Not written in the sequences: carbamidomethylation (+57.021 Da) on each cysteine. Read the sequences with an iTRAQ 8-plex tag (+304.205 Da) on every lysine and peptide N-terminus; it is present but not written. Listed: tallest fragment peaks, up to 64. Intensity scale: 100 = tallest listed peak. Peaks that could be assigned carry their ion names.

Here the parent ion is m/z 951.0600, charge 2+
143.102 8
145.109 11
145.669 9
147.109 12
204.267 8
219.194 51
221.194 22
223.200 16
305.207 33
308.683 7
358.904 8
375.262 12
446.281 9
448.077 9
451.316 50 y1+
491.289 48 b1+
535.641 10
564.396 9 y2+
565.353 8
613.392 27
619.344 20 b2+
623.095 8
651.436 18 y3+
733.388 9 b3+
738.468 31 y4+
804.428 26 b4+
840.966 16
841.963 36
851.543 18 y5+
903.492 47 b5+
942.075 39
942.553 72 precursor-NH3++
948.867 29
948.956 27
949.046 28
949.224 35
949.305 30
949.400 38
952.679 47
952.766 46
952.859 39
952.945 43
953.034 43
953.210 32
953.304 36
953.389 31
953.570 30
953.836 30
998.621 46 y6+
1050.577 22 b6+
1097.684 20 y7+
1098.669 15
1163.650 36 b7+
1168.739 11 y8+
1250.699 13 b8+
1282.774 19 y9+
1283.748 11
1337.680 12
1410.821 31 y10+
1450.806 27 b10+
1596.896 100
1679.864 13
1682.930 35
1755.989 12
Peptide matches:
#1 WQNAVFLSSLK | 99%
Error: +1.2 ppm; Intensity explained: 34%; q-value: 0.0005; Protein match: Histone linker H1 (H1, B7FX66); Protein positions: 88-98; Species: Phaeodactylum tricornutum

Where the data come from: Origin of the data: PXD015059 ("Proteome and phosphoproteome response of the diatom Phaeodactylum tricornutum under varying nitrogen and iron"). The biological source of the sample is Phaeodactylum tricornutum. Peptides were generated by digestion with trypsin. The mass spectrometer was LTQ Orbitrap Velos.